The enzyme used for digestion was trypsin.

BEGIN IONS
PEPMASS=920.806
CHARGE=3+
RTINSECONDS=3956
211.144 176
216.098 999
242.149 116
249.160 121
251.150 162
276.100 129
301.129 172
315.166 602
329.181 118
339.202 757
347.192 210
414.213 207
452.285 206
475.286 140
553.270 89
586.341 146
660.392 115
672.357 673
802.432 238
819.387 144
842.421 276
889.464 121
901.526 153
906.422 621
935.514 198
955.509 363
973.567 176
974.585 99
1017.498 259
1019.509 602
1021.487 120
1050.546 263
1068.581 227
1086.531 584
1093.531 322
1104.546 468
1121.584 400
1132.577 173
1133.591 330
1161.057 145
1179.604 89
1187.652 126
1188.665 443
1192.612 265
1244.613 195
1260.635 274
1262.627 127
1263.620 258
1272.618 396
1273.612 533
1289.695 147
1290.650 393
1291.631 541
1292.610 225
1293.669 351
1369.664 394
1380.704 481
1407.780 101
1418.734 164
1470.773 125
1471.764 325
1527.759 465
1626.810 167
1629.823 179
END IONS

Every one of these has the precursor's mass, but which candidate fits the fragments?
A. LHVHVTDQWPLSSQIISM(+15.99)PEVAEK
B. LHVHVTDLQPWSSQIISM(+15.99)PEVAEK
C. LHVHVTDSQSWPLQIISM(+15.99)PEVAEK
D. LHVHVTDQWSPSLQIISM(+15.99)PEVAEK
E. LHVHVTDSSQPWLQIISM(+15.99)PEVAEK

C fits best. Compare the matched b and y ions: 10 for A, 10 for B, 14 for C, 10 for D and 12 for E.

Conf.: 99%
Fragment matches:
b2 251.15
y3-H2O 329.18
int PLQ 339.20
y3 347.19
int PLQI 452.29
b5 586.34
y6 672.36
b7 802.43
y7 819.39
y8-CH4SO 842.42
b8 889.46
y8 906.42
y9-CH4SO 955.51
b9 1017.50
y9 1019.51
b10-H2O 1086.53
b10 1104.55
y10 1132.58
y11 1260.64
b11-H2O 1272.62
b11-NH3 1273.61
b12-H2O 1369.66
y13 1470.77
Further peaks fit a co-eluting peptide: SQVFSTAADFQTAVEIK [z=2] - b2 216.10, b3 315.17, y6 660.39, y8 935.51, y9 1050.55, y10 1121.58, y11 1192.61, y12 1293.67, y13 1380.70, y14 1527.76